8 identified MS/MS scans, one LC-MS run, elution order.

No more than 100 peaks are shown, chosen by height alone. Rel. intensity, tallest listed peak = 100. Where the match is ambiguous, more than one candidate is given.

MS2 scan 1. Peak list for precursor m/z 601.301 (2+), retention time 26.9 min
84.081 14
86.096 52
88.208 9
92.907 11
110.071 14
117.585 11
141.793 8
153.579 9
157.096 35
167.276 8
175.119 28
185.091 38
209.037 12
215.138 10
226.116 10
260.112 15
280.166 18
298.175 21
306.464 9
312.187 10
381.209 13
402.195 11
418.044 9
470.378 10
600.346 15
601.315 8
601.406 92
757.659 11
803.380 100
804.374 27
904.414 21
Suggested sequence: SPLTPQSNAMR, probability 0.90
Formula: C49H84N16O17S
Theoretical neutral mass: 1200.5921 Da
Matched intensity: 51%
Organism: Nitrospira moscoviensis
Order not shown by the fragments: S1-P2, P5-M10
Marked peaks:
803.38 → y7
86.10 → Imm-L/I
185.09 → b2
157.10 → a2
175.12 → y1
298.18 → b3
280.17 → b3-18
381.21 → b4-18
402.20 → y7(2+)
215.14 → LT internal
226.12 → PQ internal

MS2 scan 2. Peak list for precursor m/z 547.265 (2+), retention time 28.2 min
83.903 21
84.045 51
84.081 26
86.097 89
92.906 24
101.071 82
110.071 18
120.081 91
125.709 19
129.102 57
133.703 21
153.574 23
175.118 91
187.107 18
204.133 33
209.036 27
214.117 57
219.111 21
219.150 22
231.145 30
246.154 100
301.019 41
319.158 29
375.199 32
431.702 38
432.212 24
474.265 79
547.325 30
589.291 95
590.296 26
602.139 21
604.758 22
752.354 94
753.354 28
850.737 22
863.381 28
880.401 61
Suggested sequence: GGVQYDVEAR, probability 0.99
Formula: C46H72N14O17
Theoretical neutral mass: 1092.5200 Da
Matched intensity: 54%
Organism: Nitrospira moscoviensis
Order not shown by the fragments: G1-V3
Marked peaks:
246.15 → y2
589.29 → y5
752.35 → y6
175.12 → y1
101.07 → Imm-Q
474.27 → y4
880.40 → y7
214.12 → b3
84.05 → Imm-E-18
431.70 → y7-18(2+)
375.20 → y3
863.38 → y7-17
753.35 → y6 13C
590.30 → y5 13C

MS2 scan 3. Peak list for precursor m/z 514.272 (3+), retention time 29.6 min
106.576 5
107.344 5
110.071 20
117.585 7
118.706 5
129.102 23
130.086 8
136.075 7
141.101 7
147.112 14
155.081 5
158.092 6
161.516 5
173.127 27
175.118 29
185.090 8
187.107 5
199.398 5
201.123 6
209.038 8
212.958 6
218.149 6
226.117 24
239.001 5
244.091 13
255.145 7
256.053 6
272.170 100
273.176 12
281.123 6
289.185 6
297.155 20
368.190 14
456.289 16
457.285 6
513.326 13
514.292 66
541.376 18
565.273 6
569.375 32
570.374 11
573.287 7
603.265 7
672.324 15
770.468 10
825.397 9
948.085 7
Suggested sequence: TRVVIPSNASEDPR, probability 0.90
Formula: C64H109N21O23
Theoretical neutral mass: 1539.8005 Da
Matched intensity: 36%
Organism: Nitrospira moscoviensis
Order not shown by the fragments: T1-V4, P6-A9, S10-D12
Marked peaks:
272.17 → y2
569.38 → b5
175.12 → y1
541.38 → a5
456.29 → b4
273.18 → y2 13C
570.37 → b5 13C
255.15 → y2-17
603.27 → y5
158.09 → y1-17

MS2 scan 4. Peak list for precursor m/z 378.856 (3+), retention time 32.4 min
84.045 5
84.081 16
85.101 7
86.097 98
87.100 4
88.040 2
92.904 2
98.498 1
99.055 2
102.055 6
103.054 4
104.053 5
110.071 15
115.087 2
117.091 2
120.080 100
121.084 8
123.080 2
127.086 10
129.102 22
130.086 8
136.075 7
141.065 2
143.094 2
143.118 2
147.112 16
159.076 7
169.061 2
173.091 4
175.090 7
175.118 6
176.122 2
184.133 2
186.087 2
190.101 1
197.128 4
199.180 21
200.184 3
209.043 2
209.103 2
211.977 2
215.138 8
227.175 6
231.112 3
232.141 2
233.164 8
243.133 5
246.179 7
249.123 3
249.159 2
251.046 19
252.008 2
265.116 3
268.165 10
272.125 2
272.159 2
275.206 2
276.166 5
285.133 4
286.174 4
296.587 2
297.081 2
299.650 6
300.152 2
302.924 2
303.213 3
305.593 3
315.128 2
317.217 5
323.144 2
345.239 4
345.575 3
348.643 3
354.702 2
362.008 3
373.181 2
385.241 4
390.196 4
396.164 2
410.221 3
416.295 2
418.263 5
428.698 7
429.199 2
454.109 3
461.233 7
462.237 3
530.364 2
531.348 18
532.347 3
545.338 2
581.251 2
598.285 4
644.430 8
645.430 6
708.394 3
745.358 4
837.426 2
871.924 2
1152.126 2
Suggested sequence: FLEFHANEK, probability 0.99
Formula: C53H75N13O15
Theoretical neutral mass: 1133.5506 Da
Matched intensity: 57%
Organism: Nitrospira moscoviensis
Order not shown by the fragments: F1-E3, N7-E8
Marked peaks:
120.08 → Imm-F
86.10 → Imm-L/I
129.10 → y1-18
147.11 → y1
84.08 → Imm-K-17
110.07 → Imm-H
130.09 → y1-17
215.14 → LE-28 internal
233.16 → a2
121.08 → Imm-F 13C
461.23 → y4
428.70 → y7-18(2+)
299.65 → y5(2+)
102.06 → Imm-E
84.05 → Imm-E-18
243.13 → LE internal
745.36 → b6
87.10 → Imm-L/I 13C
390.20 → b3
285.13 → FH internal
598.29 → y5
249.12 → y6(3+)
462.24 → y4 13C
209.10 → HA internal
300.15 → y5(2+) 13C
429.20 → y7-18(2+) 13C
373.18 → b6(2+)
315.13 → ANE internal
581.25 → y5-17
323.14 → HAN internal
186.09 → AN internal

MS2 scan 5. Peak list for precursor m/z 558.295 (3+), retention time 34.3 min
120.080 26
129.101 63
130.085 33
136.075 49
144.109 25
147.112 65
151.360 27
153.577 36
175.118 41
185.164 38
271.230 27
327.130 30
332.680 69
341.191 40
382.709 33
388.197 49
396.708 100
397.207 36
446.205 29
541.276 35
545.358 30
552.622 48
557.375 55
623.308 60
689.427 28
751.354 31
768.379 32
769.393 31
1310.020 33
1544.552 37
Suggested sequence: HRLEQQLQQYTTK, probability 0.90
Formula: C72H117N23O23
Theoretical neutral mass: 1671.8693 Da
Matched intensity: 51%
Organism: Nitrospira moscoviensis
Order not shown by the fragments: H1-Q5, Q8-T12
Marked peaks:
396.71 → b6(2+)
332.68 → b5(2+)
147.11 → y1
129.10 → y1-18
623.31 → y5-17
388.20 → b6-17(2+)
136.08 → Imm-Y
552.62 → prec-17(3+)
397.21 → b6(2+) 13C
130.09 → y1-17
768.38 → y6
751.35 → y6-17

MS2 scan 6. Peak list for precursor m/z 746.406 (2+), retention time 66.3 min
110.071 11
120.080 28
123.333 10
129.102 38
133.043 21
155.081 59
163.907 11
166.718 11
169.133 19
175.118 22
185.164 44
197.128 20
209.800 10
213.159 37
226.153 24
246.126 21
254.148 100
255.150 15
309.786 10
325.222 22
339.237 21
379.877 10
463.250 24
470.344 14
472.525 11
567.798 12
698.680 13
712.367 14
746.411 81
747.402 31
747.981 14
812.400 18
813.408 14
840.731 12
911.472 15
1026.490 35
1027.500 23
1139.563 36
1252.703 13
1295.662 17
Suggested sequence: VPGVIDVTTFGGTTK, probability 0.90
Formula: C67H110N16O22
Theoretical neutral mass: 1490.7981 Da
Matched intensity: 44%
Organism: Nitrospira moscoviensis
Order not shown by the fragments: V1-P2, T8-F10, G11-K15
Marked peaks:
254.15 → b3
129.10 → y1-18
1139.56 → y11
1026.49 → y10
120.08 → Imm-F
463.25 → y5
226.15 → a3
1027.50 → y10 13C
197.13 → b2
169.13 → a2
812.40 → y8
1295.66 → y13
911.47 → y9
255.15 → b3 13C
813.41 → y8 13C

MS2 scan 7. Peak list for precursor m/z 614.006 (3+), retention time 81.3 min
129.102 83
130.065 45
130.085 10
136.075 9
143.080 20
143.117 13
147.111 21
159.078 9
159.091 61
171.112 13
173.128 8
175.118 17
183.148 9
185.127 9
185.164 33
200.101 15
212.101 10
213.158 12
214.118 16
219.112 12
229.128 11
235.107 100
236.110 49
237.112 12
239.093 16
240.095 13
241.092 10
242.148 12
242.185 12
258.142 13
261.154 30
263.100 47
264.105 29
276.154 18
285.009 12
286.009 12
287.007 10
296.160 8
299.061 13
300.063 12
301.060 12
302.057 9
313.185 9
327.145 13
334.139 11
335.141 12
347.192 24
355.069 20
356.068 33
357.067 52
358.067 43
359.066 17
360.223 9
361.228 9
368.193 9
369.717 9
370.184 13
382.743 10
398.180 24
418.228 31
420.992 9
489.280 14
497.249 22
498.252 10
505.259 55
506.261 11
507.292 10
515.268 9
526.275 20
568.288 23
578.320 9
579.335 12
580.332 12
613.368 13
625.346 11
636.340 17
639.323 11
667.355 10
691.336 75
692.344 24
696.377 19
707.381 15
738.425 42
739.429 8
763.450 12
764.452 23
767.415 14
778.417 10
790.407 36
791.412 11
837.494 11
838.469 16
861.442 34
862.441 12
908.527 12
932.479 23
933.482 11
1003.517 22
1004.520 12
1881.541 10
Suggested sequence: VLKPGGWVAAAVWSAAEK, probability 0.99
Formula: C87H134N22O22
Theoretical neutral mass: 1839.0043 Da
Matched intensity: 43%
Organism: Nitrospira moscoviensis
Order not shown by the fragments: V1-L2, K3-W7
Marked peaks:
129.10 → y1-18
691.34 → y6
159.09 → Imm-W
505.26 → y5
738.43 → b7
790.41 → y7
861.44 → y8
185.16 → a2
418.23 → y4
692.34 → y6 13C
347.19 → y3
398.18 → PGGW internal
568.29 → PGGWVA internal
932.48 → y9
497.25 → PGGWV internal
1003.52 → y10
147.11 → y1
276.15 → y2
214.12 → AAA internal
258.14 → y2-18
908.53 → b9
862.44 → y8 13C
242.15 → VAA internal
213.16 → b2
1004.52 → y10 13C
791.41 → y7 13C
933.48 → y9 13C
506.26 → y5 13C
837.49 → b8
212.10 → PGG internal
498.25 → PGGWV internal 13C
130.09 → y1-17
313.19 → VAAA internal
369.72 → b7(2+)
739.43 → b7 13C

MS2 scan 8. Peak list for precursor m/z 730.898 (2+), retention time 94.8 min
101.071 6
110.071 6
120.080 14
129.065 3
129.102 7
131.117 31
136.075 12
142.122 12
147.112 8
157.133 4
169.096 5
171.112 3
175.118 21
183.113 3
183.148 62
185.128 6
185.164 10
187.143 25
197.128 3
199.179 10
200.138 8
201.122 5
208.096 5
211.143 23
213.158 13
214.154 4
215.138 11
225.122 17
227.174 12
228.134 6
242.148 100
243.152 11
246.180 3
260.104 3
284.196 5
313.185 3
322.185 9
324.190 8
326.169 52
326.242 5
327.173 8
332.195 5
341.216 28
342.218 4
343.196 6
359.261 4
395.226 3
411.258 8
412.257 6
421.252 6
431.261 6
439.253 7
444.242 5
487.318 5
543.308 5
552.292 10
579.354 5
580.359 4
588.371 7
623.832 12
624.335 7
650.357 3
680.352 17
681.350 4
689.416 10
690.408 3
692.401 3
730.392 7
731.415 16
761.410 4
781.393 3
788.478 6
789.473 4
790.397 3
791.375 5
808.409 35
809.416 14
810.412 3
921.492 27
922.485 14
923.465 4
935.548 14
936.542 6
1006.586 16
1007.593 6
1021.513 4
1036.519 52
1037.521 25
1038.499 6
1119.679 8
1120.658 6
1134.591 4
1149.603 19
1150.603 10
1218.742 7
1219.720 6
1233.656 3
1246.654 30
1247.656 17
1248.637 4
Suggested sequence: ITPLDIQQMVFR, probability 0.99
Formula: C66H109N17O18S
Theoretical neutral mass: 1459.7857 Da
Matched intensity: 40%
Organism: Nitrospira moscoviensis
Order not shown by the fragments: I1-T2
Marked peaks:
1036.52 → y8
326.17 → PLD internal
808.41 → y6
1246.65 → y10
921.49 → y7
1037.52 → y8 13C
187.14 → a2
175.12 → y1
1149.60 → y9
1247.66 → y10 13C
680.35 → y5
120.08 → Imm-F
809.42 → y6 13C
623.83 → y10(2+)
215.14 → b2
1150.60 → y9 13C
552.29 → y4
322.19 → y2
327.17 → PLD internal 13C
439.25 → PLDI internal
624.34 → y10(2+) 13C
421.25 → y3
101.07 → Imm-Q
791.38 → y6-17
284.20 → a3
681.35 → y5 13C
197.13 → b2-18
810.41 → y6 13C2
Likely also present: LQVLAFVTTQLVK, 2+, precursor 730.45. Ions: y1 147.11, b2 242.15, y2 246.18, b3 341.22, y3 359.26, y4 487.32, y5 588.37, y6 689.42, y7 788.48, y8 935.55, y9 1006.59, y11 1218.74

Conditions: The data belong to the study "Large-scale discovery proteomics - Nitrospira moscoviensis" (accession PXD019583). Sample origin: Nitrospira moscoviensis. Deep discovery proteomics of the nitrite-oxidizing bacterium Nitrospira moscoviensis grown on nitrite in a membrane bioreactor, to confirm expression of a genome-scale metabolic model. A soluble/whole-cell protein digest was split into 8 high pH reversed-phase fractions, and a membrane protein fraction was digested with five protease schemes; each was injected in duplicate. The sample: run type: fraction series; strain: M-1; genome: NZ_CP011801.1; material: cells; medium: NOB mineral salts medium with nitrite; setting: membrane bioreactor, steady state; extract: soluble protein fraction, high pH reversed-phase fractionated; fraction: high pH fraction 8. Digestion: trypsin. The instrument in this experiment was Q Exactive.